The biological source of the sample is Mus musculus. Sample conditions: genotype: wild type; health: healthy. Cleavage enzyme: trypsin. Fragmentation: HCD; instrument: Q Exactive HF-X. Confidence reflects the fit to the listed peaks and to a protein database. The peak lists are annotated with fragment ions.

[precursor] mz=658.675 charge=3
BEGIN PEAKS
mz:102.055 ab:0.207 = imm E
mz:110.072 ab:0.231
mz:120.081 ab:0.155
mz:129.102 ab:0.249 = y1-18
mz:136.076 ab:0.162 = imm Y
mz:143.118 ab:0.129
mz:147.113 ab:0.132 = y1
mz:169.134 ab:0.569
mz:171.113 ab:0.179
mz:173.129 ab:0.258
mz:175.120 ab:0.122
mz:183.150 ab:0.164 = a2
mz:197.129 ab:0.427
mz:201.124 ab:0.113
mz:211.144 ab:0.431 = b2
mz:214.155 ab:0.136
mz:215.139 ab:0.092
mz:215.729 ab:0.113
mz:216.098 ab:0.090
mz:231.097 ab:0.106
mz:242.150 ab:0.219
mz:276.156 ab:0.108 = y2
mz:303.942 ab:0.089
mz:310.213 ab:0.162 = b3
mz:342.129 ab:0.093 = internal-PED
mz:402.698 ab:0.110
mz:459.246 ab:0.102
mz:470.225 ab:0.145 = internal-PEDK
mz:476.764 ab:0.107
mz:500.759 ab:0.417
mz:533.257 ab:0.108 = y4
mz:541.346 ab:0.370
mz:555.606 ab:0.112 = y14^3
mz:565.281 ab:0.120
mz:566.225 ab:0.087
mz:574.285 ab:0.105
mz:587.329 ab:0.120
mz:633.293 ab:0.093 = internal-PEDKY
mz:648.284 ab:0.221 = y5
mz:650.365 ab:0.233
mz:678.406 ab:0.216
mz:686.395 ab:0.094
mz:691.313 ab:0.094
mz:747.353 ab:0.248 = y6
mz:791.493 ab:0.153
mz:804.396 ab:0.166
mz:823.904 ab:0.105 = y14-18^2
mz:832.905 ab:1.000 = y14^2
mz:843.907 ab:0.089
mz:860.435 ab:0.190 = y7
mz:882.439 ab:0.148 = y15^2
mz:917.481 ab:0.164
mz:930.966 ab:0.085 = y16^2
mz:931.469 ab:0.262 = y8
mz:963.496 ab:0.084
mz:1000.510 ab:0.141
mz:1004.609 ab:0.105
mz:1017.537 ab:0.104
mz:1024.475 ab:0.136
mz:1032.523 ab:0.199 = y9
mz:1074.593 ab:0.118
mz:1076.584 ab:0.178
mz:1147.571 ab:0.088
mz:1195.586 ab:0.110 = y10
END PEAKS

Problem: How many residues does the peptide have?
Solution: It contains 17 residues.

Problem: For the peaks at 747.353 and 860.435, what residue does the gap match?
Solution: Spacing 113.082 -> leucine or isoleucine (L/I), residue mass 113.084.

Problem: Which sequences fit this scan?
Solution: IPVPEDKYTALVDQEEK
How sure: 99%